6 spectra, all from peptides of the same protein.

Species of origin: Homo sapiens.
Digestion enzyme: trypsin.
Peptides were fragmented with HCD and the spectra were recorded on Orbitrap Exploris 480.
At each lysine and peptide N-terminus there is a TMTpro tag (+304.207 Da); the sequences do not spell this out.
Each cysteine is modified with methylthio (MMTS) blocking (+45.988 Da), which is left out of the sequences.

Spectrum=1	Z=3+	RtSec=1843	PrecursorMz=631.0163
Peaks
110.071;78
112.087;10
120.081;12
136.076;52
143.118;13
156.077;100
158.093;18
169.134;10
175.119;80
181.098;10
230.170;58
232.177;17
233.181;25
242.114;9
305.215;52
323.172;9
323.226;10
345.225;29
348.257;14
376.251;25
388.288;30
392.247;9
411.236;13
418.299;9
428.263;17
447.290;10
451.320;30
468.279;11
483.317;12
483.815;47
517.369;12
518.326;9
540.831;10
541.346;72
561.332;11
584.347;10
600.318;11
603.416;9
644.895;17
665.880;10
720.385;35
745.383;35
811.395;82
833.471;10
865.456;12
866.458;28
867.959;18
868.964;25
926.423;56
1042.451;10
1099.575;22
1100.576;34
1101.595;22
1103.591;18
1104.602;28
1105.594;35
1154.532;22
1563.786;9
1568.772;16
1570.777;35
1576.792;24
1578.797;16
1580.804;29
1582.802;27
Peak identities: 175.119 -> y1, 345.225 -> y3, 811.395 -> y7, 926.423 -> y8, 1154.532 -> y10, 483.317 -> b3^2, 540.831 -> b4^2, 584.347 -> b5^2, 665.880 -> b6^2, 158.093 -> y1-NH3, 112.087 -> immonium R-NH3, 136.076 -> immonium Y, 305.215 -> intact tag
Top candidate: KLDDSYSEAVR (99%)

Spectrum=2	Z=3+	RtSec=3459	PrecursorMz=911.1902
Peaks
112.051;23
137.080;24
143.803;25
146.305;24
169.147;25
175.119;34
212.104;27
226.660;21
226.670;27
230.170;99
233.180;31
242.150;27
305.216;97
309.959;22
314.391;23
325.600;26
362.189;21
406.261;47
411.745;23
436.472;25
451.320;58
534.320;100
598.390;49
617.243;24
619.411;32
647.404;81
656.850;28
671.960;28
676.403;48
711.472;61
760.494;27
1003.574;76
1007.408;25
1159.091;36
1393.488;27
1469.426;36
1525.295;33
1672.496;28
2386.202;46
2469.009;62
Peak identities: 451.320 -> y1, 598.390 -> y2, 711.472 -> y3, 406.261 -> b1, 534.320 -> b2, 647.404 -> b3, 760.494 -> b4, 1003.574 -> b6, 619.411 -> a3, 305.216 -> intact tag
Top candidate: TQLLQDVQDENKLFK (99%)

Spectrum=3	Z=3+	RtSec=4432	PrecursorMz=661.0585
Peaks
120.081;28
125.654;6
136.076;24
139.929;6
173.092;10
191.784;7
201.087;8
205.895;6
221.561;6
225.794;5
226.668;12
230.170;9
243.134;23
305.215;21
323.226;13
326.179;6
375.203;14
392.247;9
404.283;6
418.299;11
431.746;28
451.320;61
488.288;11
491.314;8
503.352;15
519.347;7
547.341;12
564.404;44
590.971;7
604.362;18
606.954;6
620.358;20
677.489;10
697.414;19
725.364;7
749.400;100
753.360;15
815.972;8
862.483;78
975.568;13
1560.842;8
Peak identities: 451.320 -> y1, 564.404 -> y2, 677.489 -> y3, 392.247 -> b1, 491.314 -> b2, 620.358 -> b3, 749.400 -> b4, 862.483 -> b5, 975.568 -> b6, 173.092 -> int EA-CO, 201.087 -> int EA, 243.134 -> int EL, 305.215 -> intact tag
Top candidate: SVEELLEAELLK (99%)

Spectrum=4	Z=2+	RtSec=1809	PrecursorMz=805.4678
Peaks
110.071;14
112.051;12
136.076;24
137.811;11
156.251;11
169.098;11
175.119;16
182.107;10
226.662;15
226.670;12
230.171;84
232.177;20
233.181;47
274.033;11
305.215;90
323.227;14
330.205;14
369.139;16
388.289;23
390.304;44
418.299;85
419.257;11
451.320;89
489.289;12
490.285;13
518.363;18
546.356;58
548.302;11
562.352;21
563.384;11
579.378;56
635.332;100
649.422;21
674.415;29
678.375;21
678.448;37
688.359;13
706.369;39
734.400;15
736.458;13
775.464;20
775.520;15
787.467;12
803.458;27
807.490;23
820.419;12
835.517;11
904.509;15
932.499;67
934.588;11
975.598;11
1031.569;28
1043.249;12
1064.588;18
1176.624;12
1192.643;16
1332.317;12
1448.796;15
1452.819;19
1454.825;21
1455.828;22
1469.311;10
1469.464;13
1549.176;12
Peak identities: 451.320 -> y1, 579.378 -> y2, 678.448 -> y3, 807.490 -> y4, 1064.588 -> y6, 1192.643 -> y7, 418.299 -> b1, 546.356 -> b2, 674.415 -> b3, 803.458 -> b4, 932.499 -> b5, 1031.569 -> b6, 562.352 -> y2-NH3, 390.304 -> a1, 518.363 -> a2, 775.464 -> a4, 904.509 -> a5, 305.215 -> intact tag
Top candidate: LQQEEVQK (99%)

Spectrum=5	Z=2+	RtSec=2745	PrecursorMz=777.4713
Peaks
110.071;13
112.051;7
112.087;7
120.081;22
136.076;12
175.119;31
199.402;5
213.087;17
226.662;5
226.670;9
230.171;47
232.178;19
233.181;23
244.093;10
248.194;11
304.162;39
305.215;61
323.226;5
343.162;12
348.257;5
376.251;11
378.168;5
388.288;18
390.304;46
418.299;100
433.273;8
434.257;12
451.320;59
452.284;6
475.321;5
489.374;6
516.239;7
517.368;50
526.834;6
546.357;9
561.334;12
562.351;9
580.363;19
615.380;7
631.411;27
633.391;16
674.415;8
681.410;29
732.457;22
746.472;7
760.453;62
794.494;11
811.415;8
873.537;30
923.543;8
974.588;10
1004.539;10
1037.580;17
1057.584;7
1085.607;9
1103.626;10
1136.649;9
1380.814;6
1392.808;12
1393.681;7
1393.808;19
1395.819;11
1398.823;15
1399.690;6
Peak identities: 451.320 -> y1, 580.363 -> y2, 681.410 -> y3, 794.494 -> y4, 923.543 -> y5, 1037.580 -> y6, 1136.649 -> y7, 418.299 -> b1, 517.368 -> b2, 631.411 -> b3, 760.453 -> b4, 873.537 -> b5, 974.588 -> b6, 1103.626 -> b7, 562.351 -> y2-H2O, 1085.607 -> b7-H2O, 390.304 -> a1, 489.374 -> a2, 732.457 -> a4, 244.093 -> int NE, 343.162 -> int VNE, 305.215 -> intact tag
Top candidate: LVNELTEK (99%)

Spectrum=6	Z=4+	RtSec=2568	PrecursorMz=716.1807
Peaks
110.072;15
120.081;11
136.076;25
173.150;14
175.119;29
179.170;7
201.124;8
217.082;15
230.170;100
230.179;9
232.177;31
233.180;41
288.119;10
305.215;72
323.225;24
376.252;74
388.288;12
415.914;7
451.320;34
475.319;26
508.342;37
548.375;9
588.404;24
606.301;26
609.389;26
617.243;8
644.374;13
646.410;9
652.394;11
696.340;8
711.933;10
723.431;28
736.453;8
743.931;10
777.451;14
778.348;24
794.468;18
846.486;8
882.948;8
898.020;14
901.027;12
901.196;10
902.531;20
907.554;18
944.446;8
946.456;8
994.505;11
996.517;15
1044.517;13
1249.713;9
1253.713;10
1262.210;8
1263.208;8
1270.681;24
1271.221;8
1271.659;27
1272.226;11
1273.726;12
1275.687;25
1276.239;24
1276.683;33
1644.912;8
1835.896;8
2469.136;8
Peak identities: 451.320 -> y1, 508.342 -> y2, 609.389 -> y3, 723.431 -> y4, 794.468 -> y5, 907.554 -> y6, 376.252 -> b1, 475.319 -> b2, 588.404 -> b3, 846.486 -> b5, 652.394 -> b9^3, 305.215 -> intact tag
Top candidate: AVLEEKEKDLANTGK (99%)

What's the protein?
Kinectin (KTN1, Q86UP2).

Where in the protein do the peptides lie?
LVNELTEK (458-465), LQQEEVQK (469-476), SVEELLEAELLK (812-823), AVLEEKEKDLANTGK (881-895), TQLLQDVQDENKLFK (960-974), KLDDSYSEAVR (1240-1250).

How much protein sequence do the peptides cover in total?
In residues: 69 of 1357, or 5%.